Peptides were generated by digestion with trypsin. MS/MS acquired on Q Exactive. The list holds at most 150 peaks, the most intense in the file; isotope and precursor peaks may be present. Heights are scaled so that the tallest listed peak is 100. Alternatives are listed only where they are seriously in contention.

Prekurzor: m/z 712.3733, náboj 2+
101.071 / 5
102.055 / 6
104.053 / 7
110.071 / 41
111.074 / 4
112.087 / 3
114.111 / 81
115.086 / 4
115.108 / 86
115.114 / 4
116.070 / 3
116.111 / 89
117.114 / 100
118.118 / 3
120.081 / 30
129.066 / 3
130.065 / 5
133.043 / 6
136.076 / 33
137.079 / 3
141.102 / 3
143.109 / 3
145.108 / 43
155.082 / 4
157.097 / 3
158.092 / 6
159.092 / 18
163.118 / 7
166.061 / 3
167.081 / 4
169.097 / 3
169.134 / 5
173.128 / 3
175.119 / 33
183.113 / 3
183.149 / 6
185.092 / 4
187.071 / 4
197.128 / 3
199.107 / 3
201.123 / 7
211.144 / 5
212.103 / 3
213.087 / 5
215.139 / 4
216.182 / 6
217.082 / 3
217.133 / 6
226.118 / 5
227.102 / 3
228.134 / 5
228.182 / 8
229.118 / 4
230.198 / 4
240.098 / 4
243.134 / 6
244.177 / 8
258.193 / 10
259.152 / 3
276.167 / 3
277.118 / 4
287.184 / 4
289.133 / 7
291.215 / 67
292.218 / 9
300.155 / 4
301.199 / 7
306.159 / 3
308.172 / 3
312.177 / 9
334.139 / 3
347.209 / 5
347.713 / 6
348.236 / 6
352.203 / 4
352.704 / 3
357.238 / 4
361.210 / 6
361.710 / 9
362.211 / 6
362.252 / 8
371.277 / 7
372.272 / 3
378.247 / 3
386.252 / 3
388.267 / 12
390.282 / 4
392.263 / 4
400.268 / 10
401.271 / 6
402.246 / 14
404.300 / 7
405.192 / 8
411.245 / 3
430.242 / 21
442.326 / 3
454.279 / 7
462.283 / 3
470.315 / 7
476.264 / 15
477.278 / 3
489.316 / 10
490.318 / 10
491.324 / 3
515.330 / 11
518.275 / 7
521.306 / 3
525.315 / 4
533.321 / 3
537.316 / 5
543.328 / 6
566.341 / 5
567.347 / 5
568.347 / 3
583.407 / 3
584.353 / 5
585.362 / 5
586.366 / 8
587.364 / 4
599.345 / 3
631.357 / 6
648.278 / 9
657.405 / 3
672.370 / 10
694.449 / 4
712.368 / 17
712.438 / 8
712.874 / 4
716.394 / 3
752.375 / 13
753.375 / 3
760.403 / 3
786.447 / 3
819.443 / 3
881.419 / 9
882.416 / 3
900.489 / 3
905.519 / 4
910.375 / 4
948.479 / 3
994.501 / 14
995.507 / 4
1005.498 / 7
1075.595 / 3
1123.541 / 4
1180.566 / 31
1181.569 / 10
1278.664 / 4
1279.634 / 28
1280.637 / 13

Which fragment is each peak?
y1 175.12
y2 306.16
y4 476.26
y6 752.38
y7 881.42
y8 994.50
y9 1123.54
y10 1180.57
b1 244.18
b2 301.20
b3 430.24
b4 543.33
b5 672.37
b6 819.44
b7 948.48
b8 1005.50
y1-NH3 158.09
y2-NH3 289.13
b4-H2O 525.32
a1 216.18
a3 402.25
a4 515.33
precursor++ 712.37
int. GEI 300.16
int. FEG 334.14
imm. E 102.06
imm. M 104.05
imm. R-NH3 112.09
imm. F 120.08
intact tag 145.11
tag reporter 114.11
tag reporter 115.11
tag reporter 115.11
tag reporter 116.11
tag reporter 117.11
tag reporter isotope 118.12
precursor++ isotope 712.87
y6 isotope 753.38
y7 isotope 882.42
y8 isotope 995.51
y10 isotope 1181.57

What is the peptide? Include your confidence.
[iTRAQ4plex]-VGEIEFEGLMR - confident

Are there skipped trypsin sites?
No missed sites.

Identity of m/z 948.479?
That's b7 at m/z 948.479, in other words the first 7 residues (VGEIEFE), charge 1+.

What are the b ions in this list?
b1, b2, b3, b4, b5, b6, b7 and b8.

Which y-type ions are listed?
y1, y2, y4, y6, y7, y8, y9 and y10.